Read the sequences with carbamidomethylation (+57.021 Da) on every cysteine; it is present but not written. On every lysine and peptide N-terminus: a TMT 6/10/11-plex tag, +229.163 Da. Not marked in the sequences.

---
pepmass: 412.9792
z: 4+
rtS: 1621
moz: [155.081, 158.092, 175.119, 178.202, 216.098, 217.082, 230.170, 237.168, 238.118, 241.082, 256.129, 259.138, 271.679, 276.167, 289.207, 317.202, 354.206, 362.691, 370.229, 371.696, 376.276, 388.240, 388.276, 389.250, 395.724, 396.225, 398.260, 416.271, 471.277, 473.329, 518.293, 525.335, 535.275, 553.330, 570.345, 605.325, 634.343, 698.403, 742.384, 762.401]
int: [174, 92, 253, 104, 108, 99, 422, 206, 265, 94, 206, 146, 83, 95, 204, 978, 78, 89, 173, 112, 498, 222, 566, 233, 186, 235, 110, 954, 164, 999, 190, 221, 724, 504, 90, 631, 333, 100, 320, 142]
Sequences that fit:
1. SVHPGTVHSELTR (0.99)
Modifications: only the fixed ones | Calculated mass: 1647.8896 Da | Precursor error: -1.1 ppm | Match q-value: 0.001 | Precursor neutral mass: 1647.888 Da | Cleavage: one end was not made by the enzyme | Order taken from the database: P4-G5, T6-V7
Annotation: internal-PG (155.08) | y1-NH3 (158.09) | y1 (175.12) | internal-SE (217.08) | intact tag (230.17) | internal-PGT-H2O (238.12) | internal-PGT (256.13) | y2-NH3 (259.14) | y2 (276.17) | a1 (289.21) | b1 (317.20) | b5 2+ (354.21) | y6-H2O 2+ (362.69) | y6 2+ (371.70) | a2 (388.28) | y3 (389.25) | b6-H2O 2+ (395.72) | b2-H2O (398.26) | b2 (416.27) | y4 (518.29) | a3 (525.34) | b3 (553.33) | y5 (605.33) | y6 (742.38)

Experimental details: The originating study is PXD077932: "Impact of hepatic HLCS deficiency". The sample derives from Mus musculus. enzyme=trypsin. Mass spectrometer Orbitrap Fusion Lumos, fragmentation HCD.